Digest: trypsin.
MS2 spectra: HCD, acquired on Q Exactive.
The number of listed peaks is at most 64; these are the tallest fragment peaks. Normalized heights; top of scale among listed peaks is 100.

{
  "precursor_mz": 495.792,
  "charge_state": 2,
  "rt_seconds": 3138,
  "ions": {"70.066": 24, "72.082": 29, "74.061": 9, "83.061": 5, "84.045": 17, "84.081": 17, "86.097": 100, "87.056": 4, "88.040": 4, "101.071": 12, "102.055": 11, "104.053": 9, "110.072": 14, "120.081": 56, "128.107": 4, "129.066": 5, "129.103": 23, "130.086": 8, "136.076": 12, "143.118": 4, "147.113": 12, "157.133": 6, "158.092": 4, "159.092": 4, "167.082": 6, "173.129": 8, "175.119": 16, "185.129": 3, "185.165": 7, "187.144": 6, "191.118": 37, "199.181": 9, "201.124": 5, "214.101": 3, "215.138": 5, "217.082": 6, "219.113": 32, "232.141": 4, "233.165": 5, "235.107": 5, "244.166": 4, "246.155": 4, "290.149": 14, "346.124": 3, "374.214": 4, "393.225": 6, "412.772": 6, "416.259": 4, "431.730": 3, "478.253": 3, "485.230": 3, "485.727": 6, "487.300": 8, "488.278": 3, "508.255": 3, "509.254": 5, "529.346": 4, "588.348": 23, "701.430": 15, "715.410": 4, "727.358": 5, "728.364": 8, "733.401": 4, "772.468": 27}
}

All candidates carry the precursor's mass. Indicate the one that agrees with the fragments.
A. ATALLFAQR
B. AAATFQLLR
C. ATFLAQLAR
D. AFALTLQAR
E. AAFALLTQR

D, i.e. AFALTLQAR. Matched b and y ions stand at 2 for A, 2 for B, 3 for C, 9 for D and 3 for E.

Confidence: very strong
Marked peaks: 86.097 imm(L/I), 120.081 imm(F), 191.118 a2, 219.113 b2, 772.468 y7, 588.348 y5, 84.045 imm(Q-NH3), 175.119 y1, 701.430 y6, 290.149 b3, 101.071 imm(Q), 74.061 imm(T), 487.300 y4, 157.133 AL-CO internal, 187.144 LT-CO internal, 215.138 LT internal, 158.092 y1-NH3, 246.155 y2, 374.214 y3, 185.129 AL internal